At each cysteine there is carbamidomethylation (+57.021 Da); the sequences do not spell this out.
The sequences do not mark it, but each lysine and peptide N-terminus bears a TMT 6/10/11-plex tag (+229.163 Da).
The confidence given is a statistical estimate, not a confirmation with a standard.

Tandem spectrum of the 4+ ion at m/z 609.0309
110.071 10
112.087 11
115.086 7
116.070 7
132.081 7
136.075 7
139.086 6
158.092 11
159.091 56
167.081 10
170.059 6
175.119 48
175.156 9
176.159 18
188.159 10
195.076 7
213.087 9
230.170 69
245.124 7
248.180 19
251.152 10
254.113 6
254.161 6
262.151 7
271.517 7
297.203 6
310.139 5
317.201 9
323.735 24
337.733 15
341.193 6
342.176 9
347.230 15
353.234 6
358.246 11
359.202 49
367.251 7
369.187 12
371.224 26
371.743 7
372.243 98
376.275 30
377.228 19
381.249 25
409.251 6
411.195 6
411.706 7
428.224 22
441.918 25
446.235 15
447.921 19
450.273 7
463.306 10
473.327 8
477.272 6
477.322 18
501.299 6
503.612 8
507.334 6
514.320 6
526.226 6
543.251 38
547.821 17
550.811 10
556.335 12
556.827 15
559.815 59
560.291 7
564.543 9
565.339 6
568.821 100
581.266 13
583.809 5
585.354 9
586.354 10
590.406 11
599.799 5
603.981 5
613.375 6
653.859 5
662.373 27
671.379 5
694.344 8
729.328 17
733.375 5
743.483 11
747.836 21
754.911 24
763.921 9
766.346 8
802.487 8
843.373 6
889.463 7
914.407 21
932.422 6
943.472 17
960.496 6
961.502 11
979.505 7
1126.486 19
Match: SKS(ph)PRDPDANWDS(ph)PSR
Probability correct: 99%
Modifications: phosphorylation on S3 and phosphorylation on S13 | Formula: C91[13C]8H157N27[15N]2O38P2 | Mass error: +0.7 ppm | Explained intensity: 42% | Bond coverage: 5 of 15 | Source protein: AF4/FMR2 family member 4 (AFF4, Q9UHB7) | Residues: 210-225 | Taxon: Homo sapiens | Precursor neutral mass: 2432.094 Da | Residues the ladder does not order: S3-S13
Matched peaks:
  372.243 b3-H3PO4²⁺
  230.170 tag ion
  159.091 Imm-W
  359.202 y3
  175.119 y1
  543.251 y5-H3PO4
  662.373 b8-H3PO4²⁺
  754.911 b10-H3PO4²⁺
  428.224 y4-H3PO4
  747.836 y13-H3PO4²⁺
  914.407 y8-H3PO4
  1126.486 y10-H3PO4
  729.328 y6-H3PO4
  337.733 b2²⁺
  581.266 PRDPD internal
  556.335 b6-H3PO4²⁺
  369.187 PRD internal
  158.092 y1-NH3
  743.483 b3-H3PO4
  112.087 Imm-R-NH3
  342.176 y3-NH3
  317.201 b1
  262.151 y2
  245.124 y2-NH3
  843.373 y7-H3PO4
  341.193 y3-H2O

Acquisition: Species: Homo sapiens. Sample details: material: biliary tract cancer cells; strain: KKU-055; time: 30 min; extract: Fe(III)-IMAC phosphopeptide enrichment. Digestion enzyme: trypsin. Data acquired on Q Exactive.